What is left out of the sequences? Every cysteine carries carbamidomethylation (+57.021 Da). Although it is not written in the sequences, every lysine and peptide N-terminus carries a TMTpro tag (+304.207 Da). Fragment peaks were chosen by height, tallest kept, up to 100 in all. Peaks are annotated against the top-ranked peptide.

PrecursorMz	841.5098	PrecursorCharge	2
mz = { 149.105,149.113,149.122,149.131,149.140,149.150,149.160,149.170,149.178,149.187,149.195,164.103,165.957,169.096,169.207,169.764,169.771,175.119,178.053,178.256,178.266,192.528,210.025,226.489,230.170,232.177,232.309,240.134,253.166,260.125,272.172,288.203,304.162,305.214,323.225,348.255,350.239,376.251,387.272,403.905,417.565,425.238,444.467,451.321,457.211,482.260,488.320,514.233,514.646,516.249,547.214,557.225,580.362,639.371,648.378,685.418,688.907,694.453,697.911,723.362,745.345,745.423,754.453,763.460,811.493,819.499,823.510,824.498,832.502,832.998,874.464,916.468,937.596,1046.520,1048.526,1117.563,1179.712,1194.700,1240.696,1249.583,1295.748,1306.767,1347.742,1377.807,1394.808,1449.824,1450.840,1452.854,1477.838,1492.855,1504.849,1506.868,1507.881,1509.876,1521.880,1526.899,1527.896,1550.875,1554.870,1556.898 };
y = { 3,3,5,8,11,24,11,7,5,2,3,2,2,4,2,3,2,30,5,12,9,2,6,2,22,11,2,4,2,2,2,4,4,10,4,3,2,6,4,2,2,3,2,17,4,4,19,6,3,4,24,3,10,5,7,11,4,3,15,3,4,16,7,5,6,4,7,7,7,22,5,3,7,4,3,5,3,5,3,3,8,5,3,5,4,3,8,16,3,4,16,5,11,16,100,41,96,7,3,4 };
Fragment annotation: 175.119 (y1) | 288.203 (y2) | 387.272 (y3) | 488.320 (y4) | 745.423 (y6) | 874.464 (y7) | 1306.767 (y8) | 376.251 (b1) | 937.596 (b3) | 1194.700 (b5) | 1295.748 (b6) | 648.378 (b6^2+) | 1394.808 (b7) | 697.911 (b7^2+) | 754.453 (b8^2+) | 639.371 (b6-18^2+) | 688.907 (b7-18^2+) | 348.255 (a1) | 832.502 (prec-18^2+) | 832.998 (prec-17^2+) | 305.214 (intact tag)
Potential peptides:
* AKEQETVLR - 0.99
Calculated monoisotopic mass: 1681.0020 Da
Precursor error: +1.8 ppm
Bonds covered: 7 of 8
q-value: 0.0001
Observed mass: 1681.005 Da
Residues the ladder does not order: Q4-E5

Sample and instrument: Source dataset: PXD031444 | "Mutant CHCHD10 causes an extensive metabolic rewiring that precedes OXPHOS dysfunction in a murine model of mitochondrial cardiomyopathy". The sample under study is from Mus musculus. Sample details: material: heart. Proteolytic enzyme: trypsin. Spectra were recorded on Orbitrap Fusion Lumos using HCD fragmentation.